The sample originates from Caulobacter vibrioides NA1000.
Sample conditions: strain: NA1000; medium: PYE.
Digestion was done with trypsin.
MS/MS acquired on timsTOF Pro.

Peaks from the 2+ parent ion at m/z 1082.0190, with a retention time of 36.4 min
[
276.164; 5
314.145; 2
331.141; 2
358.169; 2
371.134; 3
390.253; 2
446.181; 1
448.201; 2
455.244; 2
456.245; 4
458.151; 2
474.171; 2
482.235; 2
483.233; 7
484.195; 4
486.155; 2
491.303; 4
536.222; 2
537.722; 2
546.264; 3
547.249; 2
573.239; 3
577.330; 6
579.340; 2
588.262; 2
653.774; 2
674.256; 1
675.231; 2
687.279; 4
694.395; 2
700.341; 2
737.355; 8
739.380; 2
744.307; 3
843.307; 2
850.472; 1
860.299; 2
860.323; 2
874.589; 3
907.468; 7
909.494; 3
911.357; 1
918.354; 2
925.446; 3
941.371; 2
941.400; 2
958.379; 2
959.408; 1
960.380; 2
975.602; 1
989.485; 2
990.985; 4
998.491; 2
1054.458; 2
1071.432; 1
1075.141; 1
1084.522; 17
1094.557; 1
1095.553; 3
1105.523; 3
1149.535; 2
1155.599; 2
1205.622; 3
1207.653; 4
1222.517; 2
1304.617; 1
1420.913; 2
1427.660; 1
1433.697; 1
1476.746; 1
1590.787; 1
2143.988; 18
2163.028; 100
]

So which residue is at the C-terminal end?
Arginine, symbol R.

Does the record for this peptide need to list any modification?
Yes, the following: carbamidomethylation on C4 and carbamidomethylation on C15.

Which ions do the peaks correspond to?
276.164 [y2 +TR], 577.330 [y5 +STI], 737.355 [y6 +C(+57.02)], 907.468 [y8 +GI], 1205.622 [y11 +LNA], 1476.746 [y14 +GDV], 1590.787 [y15 +N], 925.446 [y17++ +C(+57.02)V], 989.485 [y18++ +Q], 314.145 [b3 +ANQ], 474.171 [b4 +C(+57.02)], 573.239 [b5 +V], 687.279 [b6 +N], 744.307 [b7 +G], 941.371 [b9-NH3], 1054.458 [b10-NH3], 446.181 [a4], 2163.028 [p]

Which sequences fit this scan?
ANQC(+57.02)VNGDVLNAGIC(+57.02)STITR - almost certain, 99%

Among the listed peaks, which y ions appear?
y2, y5, y6, y8, y11, y14, y15, y17 and y18.